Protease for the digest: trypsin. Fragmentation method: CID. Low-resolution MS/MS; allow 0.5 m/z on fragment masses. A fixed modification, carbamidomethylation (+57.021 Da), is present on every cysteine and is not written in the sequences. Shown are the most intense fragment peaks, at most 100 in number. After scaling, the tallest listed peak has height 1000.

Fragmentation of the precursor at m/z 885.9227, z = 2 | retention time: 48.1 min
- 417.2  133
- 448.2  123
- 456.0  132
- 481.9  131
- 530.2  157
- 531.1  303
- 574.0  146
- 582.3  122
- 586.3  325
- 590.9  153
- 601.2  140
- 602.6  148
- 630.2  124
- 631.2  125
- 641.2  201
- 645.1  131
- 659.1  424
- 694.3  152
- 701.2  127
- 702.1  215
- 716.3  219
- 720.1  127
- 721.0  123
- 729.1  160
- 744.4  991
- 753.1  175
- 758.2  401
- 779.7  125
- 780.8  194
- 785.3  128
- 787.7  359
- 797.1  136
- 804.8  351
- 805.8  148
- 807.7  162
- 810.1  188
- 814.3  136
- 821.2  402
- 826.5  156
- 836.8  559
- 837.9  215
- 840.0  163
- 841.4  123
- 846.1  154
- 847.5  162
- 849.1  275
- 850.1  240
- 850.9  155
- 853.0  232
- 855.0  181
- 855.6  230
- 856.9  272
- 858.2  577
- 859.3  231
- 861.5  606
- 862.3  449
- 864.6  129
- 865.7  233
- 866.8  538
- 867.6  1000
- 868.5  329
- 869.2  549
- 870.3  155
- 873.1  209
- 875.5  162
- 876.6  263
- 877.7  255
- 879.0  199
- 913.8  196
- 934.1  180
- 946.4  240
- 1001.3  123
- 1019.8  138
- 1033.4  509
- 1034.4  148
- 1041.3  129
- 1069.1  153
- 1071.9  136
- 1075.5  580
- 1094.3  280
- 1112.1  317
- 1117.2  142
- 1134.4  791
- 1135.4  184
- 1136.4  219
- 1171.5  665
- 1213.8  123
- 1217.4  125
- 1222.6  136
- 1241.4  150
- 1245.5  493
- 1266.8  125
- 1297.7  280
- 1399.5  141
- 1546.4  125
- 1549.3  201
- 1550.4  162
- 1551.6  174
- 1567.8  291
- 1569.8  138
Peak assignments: {"417.2": "y4", "531.1": "y5", "659.1": "y6", "758.2": "y7", "1033.4": "y9", "1134.4": "y10", "821.2": "y15^2+", "641.2": "y6-H2O", "456.0": "b5-H2O", "720.1": "b7-H2O", "1094.3": "b10-H2O", "1034.4": "y9 13C", "1135.4": "y10 13C"}
Best candidate: EDAGTYTFQVQNNVGK, probability 85%
Mods: none
Elemental formula: C76H115N21O28
Calculated mass: 1769.8220 Da
Intensity explained: 16%
Backbone bonds with an ion: 7 of 15
Neutral mass: 1769.831 Da
Stretches of unproven order: D2-Y6, F8-Q9, N13-K16